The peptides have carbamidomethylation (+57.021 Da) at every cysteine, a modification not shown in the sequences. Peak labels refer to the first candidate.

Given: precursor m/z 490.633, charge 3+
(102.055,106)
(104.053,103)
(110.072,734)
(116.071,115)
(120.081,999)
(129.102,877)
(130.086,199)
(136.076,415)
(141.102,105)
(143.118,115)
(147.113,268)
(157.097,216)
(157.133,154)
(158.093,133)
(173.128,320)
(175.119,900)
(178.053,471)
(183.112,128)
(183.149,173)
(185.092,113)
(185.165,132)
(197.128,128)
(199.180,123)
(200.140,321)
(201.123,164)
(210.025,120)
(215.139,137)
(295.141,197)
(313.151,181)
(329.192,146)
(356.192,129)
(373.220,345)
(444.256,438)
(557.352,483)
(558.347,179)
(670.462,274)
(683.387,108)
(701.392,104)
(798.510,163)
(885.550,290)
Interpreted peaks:
| m/z | ion |
|---|---|
| 175.119 | y1 +R |
| 373.220 | y3 +PT |
| 444.256 | y4 +A |
| 701.392 | b6 |
| 158.093 | y1-NH3 |
| 356.192 | y3-NH3 |
| 120.081 | b2-H2O 2+ |
| 683.387 | b6-H2O |
ID: KQFPLSLVLAPTR
How sure: probable, 90%
Modifications: none
Calculated mass: 1468.8766 Da
Intensity explained: 29%
Bonds covered: 4 of 12
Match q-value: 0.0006
Neutral mass: 1468.877 Da
Residues whose order the peaks leave open: K1-S6, L7-L9, P11-T12

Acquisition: Sample species: Xenopus laevis. Formaldehyde cross-linked oocyte lysate, Sephacryl S400 size-exclusion, immunoprecipitation of void fractions, tryptic digestion, C18 Sep-Pak desalting; 90 min reversed-phase C18 gradient on Agilent 1200 HPLC with Q Exactive Plus. Sample details: material: oocyte lysate, cross-linked, size-exclusion void-volume fractions; time: stage II oocyte. The enzyme used for digestion was trypsin.